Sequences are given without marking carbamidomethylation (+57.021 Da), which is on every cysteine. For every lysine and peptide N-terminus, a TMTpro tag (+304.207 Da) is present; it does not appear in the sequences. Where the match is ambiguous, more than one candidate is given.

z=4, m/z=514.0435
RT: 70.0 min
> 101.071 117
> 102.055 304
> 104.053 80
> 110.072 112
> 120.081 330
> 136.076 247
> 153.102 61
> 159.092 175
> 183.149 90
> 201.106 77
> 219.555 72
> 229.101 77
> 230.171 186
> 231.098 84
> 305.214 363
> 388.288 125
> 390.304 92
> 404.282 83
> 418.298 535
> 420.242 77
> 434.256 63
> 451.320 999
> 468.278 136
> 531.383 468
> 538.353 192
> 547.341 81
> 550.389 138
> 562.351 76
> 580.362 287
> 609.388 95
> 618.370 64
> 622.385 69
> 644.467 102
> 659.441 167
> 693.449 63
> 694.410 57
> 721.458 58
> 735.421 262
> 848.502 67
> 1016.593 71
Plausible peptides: {"LIQVEEPMAEASK": 0.99}
Monoisotopic mass: 2052.1422 Da
Precursor error: +1.3 ppm
Share of listed intensity explained: 51%
Cleavages seen: 7 of 12
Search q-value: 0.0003
Precursor neutral mass: 2052.145 Da
Order taken from the database: V4-E6, P7-E10
Annotated peaks: Q immonium (101.071), E immonium (102.055), M immonium (104.053), cleaved tag (305.214), a1 (390.304), b1 (418.298), y1 (451.320), b2 (531.383), y2 (538.353), y3 (609.388), b3 (659.441), b6 (1016.593)

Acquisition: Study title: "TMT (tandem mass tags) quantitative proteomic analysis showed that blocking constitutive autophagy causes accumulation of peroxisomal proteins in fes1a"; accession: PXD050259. Sample: Arabidopsis thaliana. Conditions of this sample: material: seedlings; medium: MS solid medium. Proteins were digested with trypsin. MS instrument: Q Exactive HF | fragmentation: HCD.